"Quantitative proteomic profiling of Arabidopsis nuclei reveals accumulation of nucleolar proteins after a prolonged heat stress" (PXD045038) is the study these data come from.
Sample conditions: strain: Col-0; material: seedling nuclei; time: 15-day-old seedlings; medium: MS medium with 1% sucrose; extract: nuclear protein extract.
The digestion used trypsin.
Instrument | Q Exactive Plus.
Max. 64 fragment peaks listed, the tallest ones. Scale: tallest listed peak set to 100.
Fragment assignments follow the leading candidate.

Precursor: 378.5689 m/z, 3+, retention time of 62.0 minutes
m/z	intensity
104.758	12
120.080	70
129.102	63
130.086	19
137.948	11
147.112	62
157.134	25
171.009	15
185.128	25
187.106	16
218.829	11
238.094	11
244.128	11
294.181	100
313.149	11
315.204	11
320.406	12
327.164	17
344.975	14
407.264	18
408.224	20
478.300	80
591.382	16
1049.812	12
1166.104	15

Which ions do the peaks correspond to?
Imm-F = 120.080, y1-H2O = 129.102, y1-NH3 = 130.086, y1 = 147.112, LA-CO internal = 157.134, LA internal = 185.128, b2 = 187.106, b3 = 244.128, y2 = 294.181, y3 = 407.264, y4 = 478.300, y5 = 591.382

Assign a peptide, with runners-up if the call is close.
VSGVSLLALFK, very strong, 99%

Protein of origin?
Small ribosomal subunit protein uS12z (RPS23A, Q9SF35), residues 124 to 134 (not unique: other genes encoding it, 3).